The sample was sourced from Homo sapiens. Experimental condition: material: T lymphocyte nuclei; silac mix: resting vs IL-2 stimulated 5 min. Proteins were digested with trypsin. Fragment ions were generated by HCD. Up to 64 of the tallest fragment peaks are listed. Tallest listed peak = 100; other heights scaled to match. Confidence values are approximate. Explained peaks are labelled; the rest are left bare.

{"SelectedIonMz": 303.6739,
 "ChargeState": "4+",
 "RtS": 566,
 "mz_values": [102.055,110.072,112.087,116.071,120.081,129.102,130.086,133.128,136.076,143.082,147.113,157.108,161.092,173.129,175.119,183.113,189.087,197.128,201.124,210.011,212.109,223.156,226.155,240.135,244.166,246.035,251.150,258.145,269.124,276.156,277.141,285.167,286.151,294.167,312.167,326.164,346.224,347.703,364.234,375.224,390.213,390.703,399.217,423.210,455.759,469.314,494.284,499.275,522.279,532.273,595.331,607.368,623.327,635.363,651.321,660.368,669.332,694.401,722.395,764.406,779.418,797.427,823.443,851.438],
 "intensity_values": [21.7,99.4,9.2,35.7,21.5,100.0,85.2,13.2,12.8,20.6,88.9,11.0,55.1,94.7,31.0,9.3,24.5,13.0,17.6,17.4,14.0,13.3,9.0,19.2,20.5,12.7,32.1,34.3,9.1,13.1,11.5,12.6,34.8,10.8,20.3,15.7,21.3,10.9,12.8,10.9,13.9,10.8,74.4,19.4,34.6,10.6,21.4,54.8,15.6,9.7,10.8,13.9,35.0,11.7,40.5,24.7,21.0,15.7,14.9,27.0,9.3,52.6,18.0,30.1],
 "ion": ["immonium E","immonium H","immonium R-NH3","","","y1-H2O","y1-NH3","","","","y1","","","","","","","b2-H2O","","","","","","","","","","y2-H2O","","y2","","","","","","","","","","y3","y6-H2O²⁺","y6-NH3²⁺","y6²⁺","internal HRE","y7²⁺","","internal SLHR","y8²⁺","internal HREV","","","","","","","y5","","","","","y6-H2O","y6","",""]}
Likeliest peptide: ITSLHREVEK 0.99
Modified residues: none; Formula: C52H90N16O17; Precursor error: -0.4 ppm; Explained intensity: 47%; Bond coverage: 7 of 9; Species: Homo sapiens